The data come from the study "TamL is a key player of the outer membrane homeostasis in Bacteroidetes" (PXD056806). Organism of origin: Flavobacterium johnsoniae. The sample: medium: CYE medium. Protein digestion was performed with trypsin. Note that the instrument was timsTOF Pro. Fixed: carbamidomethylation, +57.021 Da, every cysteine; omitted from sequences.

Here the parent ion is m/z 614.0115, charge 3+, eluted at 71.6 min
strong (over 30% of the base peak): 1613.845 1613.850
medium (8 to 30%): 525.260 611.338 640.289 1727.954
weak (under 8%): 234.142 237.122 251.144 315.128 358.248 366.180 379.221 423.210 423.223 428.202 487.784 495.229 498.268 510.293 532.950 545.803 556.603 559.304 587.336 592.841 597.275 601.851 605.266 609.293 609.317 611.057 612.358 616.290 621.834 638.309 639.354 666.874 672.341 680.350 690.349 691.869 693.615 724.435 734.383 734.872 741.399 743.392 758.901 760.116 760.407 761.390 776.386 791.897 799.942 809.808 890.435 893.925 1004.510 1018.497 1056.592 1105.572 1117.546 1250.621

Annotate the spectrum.
234.142 (y2); 611.338 (y5); 724.435 (y6); 487.784 (y8 2+); 601.851 (y10 2+); 758.901 (y13 2+); 1613.850 (y14); 510.293 (b5); 592.841 (y10-H2O 2+); 315.128 (internal GEQ); 640.289 (internal PGEQID)

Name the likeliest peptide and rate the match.
- LLPGEQIDLHITYISK	99%

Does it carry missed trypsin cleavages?
None present.

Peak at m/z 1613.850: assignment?
The ion y14 accounts for m/z 1613.850: the last 14 residues (PGEQIDLHITYISK), charge 1+.

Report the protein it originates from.
Aminopeptidase (SAMN05444388_11423, A0A1M5UJM0), residues 116 to 131.